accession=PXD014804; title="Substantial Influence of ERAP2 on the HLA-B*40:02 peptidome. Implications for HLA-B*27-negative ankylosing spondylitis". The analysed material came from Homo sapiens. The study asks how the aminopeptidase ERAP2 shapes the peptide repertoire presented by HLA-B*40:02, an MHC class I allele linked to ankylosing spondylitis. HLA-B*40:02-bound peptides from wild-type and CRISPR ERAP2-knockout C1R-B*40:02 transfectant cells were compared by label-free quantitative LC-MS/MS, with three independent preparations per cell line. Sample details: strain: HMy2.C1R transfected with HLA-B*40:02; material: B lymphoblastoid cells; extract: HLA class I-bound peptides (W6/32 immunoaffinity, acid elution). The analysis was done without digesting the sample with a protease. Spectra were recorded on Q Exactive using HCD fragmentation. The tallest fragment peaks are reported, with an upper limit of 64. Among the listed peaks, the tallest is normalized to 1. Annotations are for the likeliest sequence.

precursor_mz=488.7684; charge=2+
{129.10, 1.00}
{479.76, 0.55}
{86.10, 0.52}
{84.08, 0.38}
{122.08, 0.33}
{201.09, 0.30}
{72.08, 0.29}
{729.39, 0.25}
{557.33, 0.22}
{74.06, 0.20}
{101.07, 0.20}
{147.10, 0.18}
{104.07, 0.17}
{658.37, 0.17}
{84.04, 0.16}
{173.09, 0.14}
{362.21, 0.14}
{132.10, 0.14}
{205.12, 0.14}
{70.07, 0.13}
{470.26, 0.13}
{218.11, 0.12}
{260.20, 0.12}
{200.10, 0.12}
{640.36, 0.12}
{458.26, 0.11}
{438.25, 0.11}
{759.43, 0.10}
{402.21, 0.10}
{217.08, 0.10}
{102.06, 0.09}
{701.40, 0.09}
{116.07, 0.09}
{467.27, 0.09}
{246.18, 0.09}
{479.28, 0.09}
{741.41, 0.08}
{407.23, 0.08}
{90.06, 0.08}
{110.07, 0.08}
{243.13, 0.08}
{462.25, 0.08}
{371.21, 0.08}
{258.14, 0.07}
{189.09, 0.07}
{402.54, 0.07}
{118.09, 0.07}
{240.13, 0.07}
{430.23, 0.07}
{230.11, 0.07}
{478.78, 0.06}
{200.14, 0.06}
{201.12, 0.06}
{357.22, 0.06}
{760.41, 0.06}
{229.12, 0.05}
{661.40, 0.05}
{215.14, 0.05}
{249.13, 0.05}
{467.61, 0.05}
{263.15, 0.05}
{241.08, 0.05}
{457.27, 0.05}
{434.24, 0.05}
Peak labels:
m/z 90.06: y1 +A
m/z 218.11: y2 +Q
m/z 258.14: b2 +KE
m/z 458.26: b4 +TV
m/z 557.33: b5 +V
m/z 759.43: b7 +TT
m/z 200.10: y2-H2O
m/z 201.09: y2-NH3
m/z 240.13: b2-H2O
m/z 640.36: b6-H2O
m/z 741.41: b7-H2O
m/z 371.21: b7-H2O++
m/z 479.76: parent-H2O++
m/z 430.23: int. VTTQ
m/z 72.08: immonium V
m/z 74.06: immonium T
m/z 84.04: immonium E-H2O
m/z 84.08: immonium K-NH3
m/z 101.07: immonium Q
m/z 102.06: immonium E
Likeliest peptide: KETVVTTQA - 99%
Mods: none | Molecular formula: C41H73N11O16 | Calculated mass: 975.5237 Da | Error: -1.5 ppm | Bond coverage: 5 of 8 | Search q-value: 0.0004 | Source protein: SR-related and CTD-associated factor 8 (SCAF8, Q9UPN6) | Location: 623-631 | Organism: Homo sapiens | Neutral mass: 975.522 Da | Residues the ladder does not order: K1-E2, T3-V4